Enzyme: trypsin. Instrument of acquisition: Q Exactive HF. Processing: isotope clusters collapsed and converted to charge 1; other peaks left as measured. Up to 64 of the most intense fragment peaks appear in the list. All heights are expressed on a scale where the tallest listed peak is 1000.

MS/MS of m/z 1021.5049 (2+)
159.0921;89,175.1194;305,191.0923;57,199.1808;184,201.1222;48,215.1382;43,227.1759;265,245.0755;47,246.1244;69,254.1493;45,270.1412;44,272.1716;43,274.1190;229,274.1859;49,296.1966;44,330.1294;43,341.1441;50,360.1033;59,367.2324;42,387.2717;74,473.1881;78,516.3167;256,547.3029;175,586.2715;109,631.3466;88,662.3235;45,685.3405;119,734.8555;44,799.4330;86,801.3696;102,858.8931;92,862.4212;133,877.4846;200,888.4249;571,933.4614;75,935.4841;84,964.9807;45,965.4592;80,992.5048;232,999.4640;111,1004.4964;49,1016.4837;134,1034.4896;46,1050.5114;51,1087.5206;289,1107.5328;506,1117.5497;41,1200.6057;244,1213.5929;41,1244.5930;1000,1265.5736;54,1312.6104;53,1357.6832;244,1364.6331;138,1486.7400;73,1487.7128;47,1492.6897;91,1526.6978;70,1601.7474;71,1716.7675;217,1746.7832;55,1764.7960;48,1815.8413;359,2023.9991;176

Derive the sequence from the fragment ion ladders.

With m/z 1021.5049 and charge 2+, the precursor has a neutral mass of 2040.995 Da.

From the C-terminus, the y series, with water plus one proton (19.018) as its origin:
y1 175.1194: +156.1016 = R
y2 274.1859: +99.0665 = V
y3 387.2717: +113.0858 = L/I
y4 516.3167: +129.0450 = E
y5 631.3466: +115.0299 = D
y7 877.4846: +246.1380 = a mass that would fit F + V
y8 992.5048: +115.0202 = D
y9 1107.5328: +115.0280 = D
y10 1244.5930: +137.0602 = H
y11 1357.6832: +113.0902 = L/I
y13 1601.7474: +244.0642 = a mass that would fit D + E
y14 1716.7675: +115.0201 = D
y15 1815.8413: +99.0738 = V
Subtract the last y ion from the whole peptide (MH+): 226.16 = possibly L/I + L/I

b ladder from the N-terminus, baseline proton = 1.007:
b2 227.1759: +226.1686 = possibly L/I + L/I
b 685.3405: +458.1646 = residues not identified by this step
b 935.4841: +250.1436 = a mass that would fit H + L/I
b 1050.5114: +115.0273 = D
b 1312.6104: +262.0990 = a mass that would fit D + F, or M + M
b 1526.6978: +214.0874 = a mass that would fit D + V

Between the cleavages of b 1312.6104 and y 877.4846, by the precursor mass: 147.09 = F
Between the cleavages of b 1312.6104 and y 631.3466, by the precursor mass: 99.05 = V

These singly charged ions give only part of the sequence: {226.1686}VD{244.0642}LHDDFVDELVR. Read L as L or I.

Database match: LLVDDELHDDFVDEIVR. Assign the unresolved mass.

LL weighs 226.168, for the gap of 226.1686.
DE weighs 244.070, for the gap of 244.0642.
The peptide's calculated mass is 2041.000 Da.

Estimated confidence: 99%
Explained peaks:
175.1194	y1
274.1859	y2
387.2717	y3
516.3167	y4
631.3466	y5
877.4846	y7
992.5048	y8
1107.5328	y9
1244.5930	y10
1357.6832	y11
1601.7474	y13
801.3696	y13(2+)
1716.7675	y14
858.8931	y14(2+)
1815.8413	y15
227.1759	b2
685.3405	b6
935.4841	b8
1050.5114	b9
1312.6104	b11
1526.6978	b13
734.8555	y12-H2O(2+)
199.1808	a2
245.0755	int DE
330.1294	int VDD
360.1033	int DDE
473.1881	int DDEL